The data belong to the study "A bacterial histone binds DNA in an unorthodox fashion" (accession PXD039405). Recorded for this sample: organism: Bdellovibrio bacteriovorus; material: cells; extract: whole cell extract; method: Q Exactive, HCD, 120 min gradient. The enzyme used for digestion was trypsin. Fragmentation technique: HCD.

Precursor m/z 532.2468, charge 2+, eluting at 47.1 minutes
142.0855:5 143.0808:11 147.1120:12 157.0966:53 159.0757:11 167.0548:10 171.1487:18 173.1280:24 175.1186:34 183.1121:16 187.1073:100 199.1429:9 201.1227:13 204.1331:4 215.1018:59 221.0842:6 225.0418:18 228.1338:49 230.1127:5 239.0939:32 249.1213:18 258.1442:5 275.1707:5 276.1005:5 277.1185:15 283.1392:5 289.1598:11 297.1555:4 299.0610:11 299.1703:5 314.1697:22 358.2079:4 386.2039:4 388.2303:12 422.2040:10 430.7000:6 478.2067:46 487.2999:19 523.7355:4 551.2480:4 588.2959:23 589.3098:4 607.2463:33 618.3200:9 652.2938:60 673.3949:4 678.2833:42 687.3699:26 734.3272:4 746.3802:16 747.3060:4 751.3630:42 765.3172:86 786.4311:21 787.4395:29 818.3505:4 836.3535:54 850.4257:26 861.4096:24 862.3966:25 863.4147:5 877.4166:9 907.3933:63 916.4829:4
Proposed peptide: GVAASAEGMDR (0.99)
Modifications: none | Formula: C41H70N14O17S | Calculated monoisotopic mass: 1062.4764 Da | Mass error: +2.5 ppm | Cleavages seen: 7 of 10 | Organism: Bdellovibrio bacteriovorus | Observed mass: 1062.479 Da | Residues whose order the peaks leave open: G1-V2, G8-D10
What each peak is:
- y1, 175.1186
- y4, 478.2067
- y5, 607.2463
- y6, 678.2833
- y7, 765.3172
- y8, 836.3535
- y9, 907.3933
- b2, 157.0966
- b3, 228.1338
- b4, 299.1703
- b5, 386.2039
- y7-H2O, 747.3060
- y8-H2O, 818.3505
- a5, 358.2079
- precursor-NH3++, 523.7355
- internal AAS, 230.1127